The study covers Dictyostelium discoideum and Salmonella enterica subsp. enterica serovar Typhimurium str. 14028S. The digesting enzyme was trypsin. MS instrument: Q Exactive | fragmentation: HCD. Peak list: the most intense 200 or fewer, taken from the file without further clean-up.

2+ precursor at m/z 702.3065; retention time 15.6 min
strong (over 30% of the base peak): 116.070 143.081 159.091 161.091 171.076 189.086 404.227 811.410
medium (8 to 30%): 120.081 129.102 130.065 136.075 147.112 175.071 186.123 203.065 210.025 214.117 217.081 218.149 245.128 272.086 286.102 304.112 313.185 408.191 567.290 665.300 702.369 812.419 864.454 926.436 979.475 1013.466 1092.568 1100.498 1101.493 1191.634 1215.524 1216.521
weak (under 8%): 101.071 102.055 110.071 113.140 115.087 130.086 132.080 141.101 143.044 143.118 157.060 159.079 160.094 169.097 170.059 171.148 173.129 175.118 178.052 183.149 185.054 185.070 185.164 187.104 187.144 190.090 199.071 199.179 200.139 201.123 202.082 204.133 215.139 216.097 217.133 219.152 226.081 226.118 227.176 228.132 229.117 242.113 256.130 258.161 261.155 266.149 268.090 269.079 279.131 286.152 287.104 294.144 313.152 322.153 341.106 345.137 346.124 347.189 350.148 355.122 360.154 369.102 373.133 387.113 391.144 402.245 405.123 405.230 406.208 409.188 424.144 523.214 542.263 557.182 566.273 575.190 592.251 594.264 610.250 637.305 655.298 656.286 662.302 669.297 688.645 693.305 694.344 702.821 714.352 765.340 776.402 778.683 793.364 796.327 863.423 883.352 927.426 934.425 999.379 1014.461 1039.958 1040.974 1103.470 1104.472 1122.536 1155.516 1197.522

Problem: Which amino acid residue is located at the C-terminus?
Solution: Lysine, K.

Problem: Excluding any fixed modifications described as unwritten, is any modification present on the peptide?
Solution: Modifications to report: none.

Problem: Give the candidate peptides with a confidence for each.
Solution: STDSSDPFYWAK (prob. 0.99)

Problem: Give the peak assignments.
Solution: imm(F) at 120.081 | y1-H2O+ at 129.102 | y1-NH3+ at 130.086 | imm(Y) at 136.075 | y1+ at 147.112 | internal SS-H2O at 157.060 | imm(W) at 159.091 | imm(W) 13C at 160.094 | a2+ at 161.091 | b2-H2O+ at 171.076 | internal SS at 175.071 | internal DS-H2O at 185.054 | b2+ at 189.086 | b2+ 13C at 190.090 | internal TD-H2O at 199.071 | y2-H2O+ at 200.139 | y2-NH3+ at 201.123 | internal DS at 203.065 | internal TD at 217.081 | internal PF-CO at 217.133 | y2+ at 218.149 | y2+ 13C at 219.152 | internal PF at 245.128 | b3-H2O+ at 286.102 | b3-H2O+ 13C at 287.104 | b3+ at 304.112 | internal YW-CO at 322.153 | internal YW at 350.148 | internal DPF at 360.154 | b4-H2O+ at 373.133 | b4+ at 391.144 | y3+ at 404.227 | internal DSSD at 405.123 | y3+ 13C at 405.230 | y6++ at 406.208 | internal PFY at 408.191 | internal DPFY at 523.214 | y4+ at 567.290 | b6-H2O+ at 575.190 | internal PFYW at 594.264 | internal PFYWA at 665.300 | parent-H2O++ at 693.305 | y5+ at 714.352 | y6+ at 811.410 | y6+ 13C at 812.419 | y7+ at 926.436 | y8+ at 1013.466 | y8+ 13C at 1014.461 | y9+ at 1100.498 | y9+ 13C at 1101.493 | y10-H2O+ at 1197.522 | y10+ at 1215.524 | y10+ 13C at 1216.521

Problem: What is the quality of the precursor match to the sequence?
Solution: The deviation from the calculated m/z of 702.3093 is -4.0 ppm.

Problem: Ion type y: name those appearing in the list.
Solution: y1, y2, y3, y4, y5, y6, y7, y8, y9 and y10.

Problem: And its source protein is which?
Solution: Protein transport protein Sec61 subunit alpha (sec61a, Q54XK2, Dictyostelium discoideum), residues 55 to 66.